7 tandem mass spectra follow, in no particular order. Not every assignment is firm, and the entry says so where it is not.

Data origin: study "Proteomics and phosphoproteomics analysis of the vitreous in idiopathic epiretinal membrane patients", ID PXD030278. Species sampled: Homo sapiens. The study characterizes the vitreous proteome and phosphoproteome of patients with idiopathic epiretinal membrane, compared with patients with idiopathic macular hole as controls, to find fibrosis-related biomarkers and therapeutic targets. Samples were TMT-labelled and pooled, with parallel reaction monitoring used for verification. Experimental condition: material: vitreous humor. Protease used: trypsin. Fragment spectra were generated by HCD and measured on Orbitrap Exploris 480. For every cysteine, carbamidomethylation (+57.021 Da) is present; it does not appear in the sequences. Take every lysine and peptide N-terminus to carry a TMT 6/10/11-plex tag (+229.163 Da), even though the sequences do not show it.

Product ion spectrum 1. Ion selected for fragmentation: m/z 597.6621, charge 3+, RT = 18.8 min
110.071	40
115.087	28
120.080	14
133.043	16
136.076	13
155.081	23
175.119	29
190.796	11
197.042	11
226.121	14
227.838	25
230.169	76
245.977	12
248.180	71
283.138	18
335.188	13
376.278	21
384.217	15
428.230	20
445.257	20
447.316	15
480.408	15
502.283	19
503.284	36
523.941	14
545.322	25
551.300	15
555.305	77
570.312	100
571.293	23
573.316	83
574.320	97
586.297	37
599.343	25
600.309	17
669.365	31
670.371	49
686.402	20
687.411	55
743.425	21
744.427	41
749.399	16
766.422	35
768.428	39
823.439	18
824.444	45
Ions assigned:
mz,ion
175.119,y(1)
669.365,y(7)
335.188,y(7)^2
766.422,y(8)
823.439,y(9)
445.257,b(3)
502.283,b(4)
573.316,b(5)
686.402,b(6)
743.425,b(7)
749.399,y(8)-NH3
555.305,b(5)-H2O
545.322,a(5)
283.138,int. GPQ
230.169,whole tag
Proposed sequence: GSAGALGPQGPPGAP(+15.99)GVR [very weak] or GSAGALGPQGPP(+15.99)GAPGVR [very weak]

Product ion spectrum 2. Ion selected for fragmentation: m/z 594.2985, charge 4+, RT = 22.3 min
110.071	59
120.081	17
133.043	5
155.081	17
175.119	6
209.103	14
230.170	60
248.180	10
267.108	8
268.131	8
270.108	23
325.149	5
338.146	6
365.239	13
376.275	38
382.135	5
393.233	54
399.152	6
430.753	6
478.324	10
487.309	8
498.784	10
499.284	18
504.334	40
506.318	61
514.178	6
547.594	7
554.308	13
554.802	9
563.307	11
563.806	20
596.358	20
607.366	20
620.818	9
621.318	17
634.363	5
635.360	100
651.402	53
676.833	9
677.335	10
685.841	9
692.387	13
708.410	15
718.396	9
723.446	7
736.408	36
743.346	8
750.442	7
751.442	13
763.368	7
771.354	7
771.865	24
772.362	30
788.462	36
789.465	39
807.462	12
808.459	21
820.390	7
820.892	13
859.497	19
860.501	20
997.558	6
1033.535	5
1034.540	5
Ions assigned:
mz,ion
376.275,y(1)
504.334,y(2)
651.402,y(3)
788.462,y(4)
859.497,y(5)
498.784,y(6)^2
563.307,y(7)^2
620.818,y(8)^2
393.233,b(1)
506.318,b(2)
635.360,b(3)
736.408,b(4)
487.309,y(2)-NH3
718.396,b(4)-H2O
365.239,a(1)
478.324,a(2)
607.366,a(3)
708.410,a(4)
155.081,int. PG
209.103,int. HA
267.108,int. EH
270.108,int. PGD
338.146,int. EHA
382.135,int. N(+0.98)EH
399.152,int. PGDE
514.178,int. PGDEN(+0.98)
110.071,imm. H
120.081,imm. F
230.170,whole tag
860.501,y(5) isotope
Proposed sequence: YLETPGDEN(+0.98)EHAHFQK [very strong]
Bonds covered: 12 of 15

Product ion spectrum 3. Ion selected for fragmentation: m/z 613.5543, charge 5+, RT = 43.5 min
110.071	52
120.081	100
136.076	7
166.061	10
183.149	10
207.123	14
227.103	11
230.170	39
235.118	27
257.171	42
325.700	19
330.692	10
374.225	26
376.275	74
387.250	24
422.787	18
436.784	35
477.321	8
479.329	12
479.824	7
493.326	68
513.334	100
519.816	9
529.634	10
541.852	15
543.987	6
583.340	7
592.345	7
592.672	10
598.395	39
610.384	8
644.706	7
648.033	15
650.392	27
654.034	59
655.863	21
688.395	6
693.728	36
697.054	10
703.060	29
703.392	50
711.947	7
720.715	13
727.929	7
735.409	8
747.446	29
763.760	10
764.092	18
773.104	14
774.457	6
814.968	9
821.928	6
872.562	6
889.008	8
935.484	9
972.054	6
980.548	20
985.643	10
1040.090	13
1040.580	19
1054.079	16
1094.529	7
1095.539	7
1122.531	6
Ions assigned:
mz,ion
376.275,y(1)
513.334,y(2)
257.171,y(2)^2
650.392,y(3)
325.700,y(3)^2
747.446,y(4)
374.225,y(4)^2
387.250,b(3)^2
872.562,b(4)
436.784,b(4)^2
985.643,b(5)
493.326,b(5)^2
541.852,b(6)^2
598.395,b(7)^2
814.968,b(11)^2
980.548,b(14)^2
1054.079,b(15)^2
207.123,int. PH-CO
235.118,int. PH
110.071,imm. H
120.081,imm. F
230.170,whole tag
Proposed sequence: KGEVLPLPEANFPSFPLPHHK plus a sodium ion in place of a proton (+21.982 Da), site not determined [strong]

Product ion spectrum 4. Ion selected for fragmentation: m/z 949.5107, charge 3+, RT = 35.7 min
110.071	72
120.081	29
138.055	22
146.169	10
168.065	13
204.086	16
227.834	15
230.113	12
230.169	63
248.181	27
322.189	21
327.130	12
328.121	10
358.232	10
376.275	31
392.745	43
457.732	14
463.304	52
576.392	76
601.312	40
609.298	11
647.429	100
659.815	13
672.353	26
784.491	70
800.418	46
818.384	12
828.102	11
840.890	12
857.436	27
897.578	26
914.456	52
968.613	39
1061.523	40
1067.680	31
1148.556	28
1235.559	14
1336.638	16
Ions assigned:
mz,ion
376.275,y(1)
463.304,y(2)
576.392,y(3)
647.429,y(4)
784.491,y(5)
392.745,y(5)^2
897.578,y(6)
968.613,y(7)
1067.680,y(8)
358.232,b(1)
601.312,b(3)
672.353,b(4)
800.418,b(5)
857.436,b(6)
914.456,b(7)
1061.523,b(8)
1148.556,b(9)
1336.638,b(11)
230.113,int. TQ
322.189,int. ALH
110.071,imm. H
120.081,imm. F
230.169,whole tag
Proposed sequence: QQN(+0.98)AQGGFSSTQDTVVALHALSK [moderate] or QQ(+0.98)NAQGGFSSTQDTVVALHALSK [very weak]

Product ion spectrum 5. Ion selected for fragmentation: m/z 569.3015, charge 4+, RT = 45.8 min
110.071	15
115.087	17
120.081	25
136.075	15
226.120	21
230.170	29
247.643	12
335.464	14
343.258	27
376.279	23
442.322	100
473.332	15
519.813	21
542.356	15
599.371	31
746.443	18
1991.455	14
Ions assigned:
mz,ion
376.279,y(1)
473.332,y(2)
542.356,y(3)
599.371,y(4)
746.443,y(5)
343.258,b(1)
442.322,b(2)
226.120,int. PQ
120.081,imm. F
136.075,imm. Y
230.170,whole tag
Proposed sequence: LVPPMEEDYPQFGS(-18.01)PK [weak]

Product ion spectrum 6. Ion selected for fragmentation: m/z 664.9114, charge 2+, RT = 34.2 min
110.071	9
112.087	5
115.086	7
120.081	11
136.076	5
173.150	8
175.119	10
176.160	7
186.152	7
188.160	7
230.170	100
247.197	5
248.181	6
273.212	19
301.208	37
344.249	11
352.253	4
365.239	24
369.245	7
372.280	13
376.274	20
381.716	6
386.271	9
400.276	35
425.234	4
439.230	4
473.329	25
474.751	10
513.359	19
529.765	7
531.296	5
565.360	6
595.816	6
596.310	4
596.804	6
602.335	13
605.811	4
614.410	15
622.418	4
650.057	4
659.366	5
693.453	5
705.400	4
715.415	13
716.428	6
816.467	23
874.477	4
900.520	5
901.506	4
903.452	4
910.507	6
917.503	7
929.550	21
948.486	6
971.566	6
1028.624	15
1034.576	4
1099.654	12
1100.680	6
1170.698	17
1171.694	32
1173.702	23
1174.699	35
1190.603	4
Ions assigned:
mz,ion
376.274,y(1)
602.335,y(3)
715.415,y(4)
816.467,y(5)
929.550,y(6)
1028.624,y(7)
301.208,b(1)
400.276,b(2)
513.359,b(3)
614.410,b(4)
273.212,a(1)
372.280,a(2)
230.170,whole tag
Proposed sequence: AVLTIDE(-18.01)K [weak] or AVLTID(-18.01)EK [weak]

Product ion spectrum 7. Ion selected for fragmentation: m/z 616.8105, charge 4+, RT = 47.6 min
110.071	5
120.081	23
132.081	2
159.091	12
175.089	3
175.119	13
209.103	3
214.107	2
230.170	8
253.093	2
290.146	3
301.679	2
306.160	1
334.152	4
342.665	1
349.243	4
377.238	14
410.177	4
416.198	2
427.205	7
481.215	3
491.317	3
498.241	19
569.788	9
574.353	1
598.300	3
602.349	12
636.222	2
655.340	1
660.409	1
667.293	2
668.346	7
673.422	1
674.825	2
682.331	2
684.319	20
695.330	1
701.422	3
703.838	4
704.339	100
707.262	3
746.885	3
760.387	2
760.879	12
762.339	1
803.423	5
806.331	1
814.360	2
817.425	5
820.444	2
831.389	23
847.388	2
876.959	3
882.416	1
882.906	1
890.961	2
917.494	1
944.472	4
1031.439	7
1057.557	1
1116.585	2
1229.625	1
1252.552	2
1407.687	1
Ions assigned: nothing assigned
Proposed sequence: unknown